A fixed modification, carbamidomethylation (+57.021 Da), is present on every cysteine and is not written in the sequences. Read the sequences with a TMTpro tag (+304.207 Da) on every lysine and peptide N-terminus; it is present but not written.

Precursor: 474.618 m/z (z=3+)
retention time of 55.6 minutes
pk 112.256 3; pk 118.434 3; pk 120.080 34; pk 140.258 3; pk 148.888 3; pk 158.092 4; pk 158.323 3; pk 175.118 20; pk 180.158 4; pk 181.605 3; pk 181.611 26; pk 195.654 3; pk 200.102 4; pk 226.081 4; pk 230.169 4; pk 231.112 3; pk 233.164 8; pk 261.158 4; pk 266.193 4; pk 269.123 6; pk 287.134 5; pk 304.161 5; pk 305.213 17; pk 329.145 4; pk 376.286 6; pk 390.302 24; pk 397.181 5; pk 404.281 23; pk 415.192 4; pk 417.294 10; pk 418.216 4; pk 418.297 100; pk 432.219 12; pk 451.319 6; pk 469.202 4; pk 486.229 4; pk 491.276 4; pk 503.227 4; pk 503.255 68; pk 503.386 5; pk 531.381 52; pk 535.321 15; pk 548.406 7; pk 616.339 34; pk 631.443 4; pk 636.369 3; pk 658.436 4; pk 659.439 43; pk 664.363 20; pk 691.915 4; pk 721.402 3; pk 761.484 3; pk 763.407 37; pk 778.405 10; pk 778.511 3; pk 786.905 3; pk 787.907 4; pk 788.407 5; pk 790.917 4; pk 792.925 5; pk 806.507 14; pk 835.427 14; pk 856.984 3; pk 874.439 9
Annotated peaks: 175.118 (y1 +R), 304.161 (y2 +E), 432.219 (y3 +Q), 503.255 (y4 +A), 616.339 (y5 +I), 763.407 (y6 +F), 418.297 (b1 +I), 531.381 (b2 +I), 659.439 (b3 +Q), 806.507 (b4 +F), 158.092 (y1-NH3), 287.134 (y2-NH3), 415.192 (y3-NH3), 486.229 (y4-NH3), 874.439 (y7-NH3), 390.302 (a1), 503.386 (a2), 631.443 (a3), 778.511 (a4), 200.102 (internal AQ), 233.164 (internal FI-CO), 261.158 (internal FI), 329.145 (internal AQE), 120.080 (imm. F), 305.213 (cleaved tag)
Candidate: IIQFIAQER (prob. 0.99)
Modified residues: only the fixed ones
Molecular formula: C59[13C]7H109N15[15N]2O17
Cleavages seen: 8 of 8
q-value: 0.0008

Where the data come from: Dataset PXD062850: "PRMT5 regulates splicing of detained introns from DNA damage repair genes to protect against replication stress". This one is from Homo sapiens. Cleavage enzyme: trypsin. Acquisition: HCD on Orbitrap Eclipse.